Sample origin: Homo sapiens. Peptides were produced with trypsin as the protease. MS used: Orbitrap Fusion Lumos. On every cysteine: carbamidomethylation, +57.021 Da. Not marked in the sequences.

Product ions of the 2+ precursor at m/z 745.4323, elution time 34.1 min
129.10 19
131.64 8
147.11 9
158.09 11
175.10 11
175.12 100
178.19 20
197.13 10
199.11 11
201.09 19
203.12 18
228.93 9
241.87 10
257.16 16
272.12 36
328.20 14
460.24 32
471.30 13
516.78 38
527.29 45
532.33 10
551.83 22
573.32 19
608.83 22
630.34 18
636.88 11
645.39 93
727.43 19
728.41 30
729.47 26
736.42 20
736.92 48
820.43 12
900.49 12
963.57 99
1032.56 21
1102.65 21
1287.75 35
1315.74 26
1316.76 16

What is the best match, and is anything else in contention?
AEAVRPHSALLAVR (99%)

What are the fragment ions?
158.09: y1-17; 175.12: y1; 201.09: b2; 257.16: y2-17; 272.12: b3; 328.20: y3-17; 460.24: b9^2+; 516.78: b10^2+; 527.29: b5; 551.83: y10-17^2+; 573.32: b11^2+; 636.88: y12-17^2+; 645.39: y12^2+; 729.47: y7; 736.42: precursor-18^2+; 736.92: precursor-17^2+; 963.57: y9; 1032.56: b10; 1102.65: y10-17; 1287.75: a13; 1315.74: b13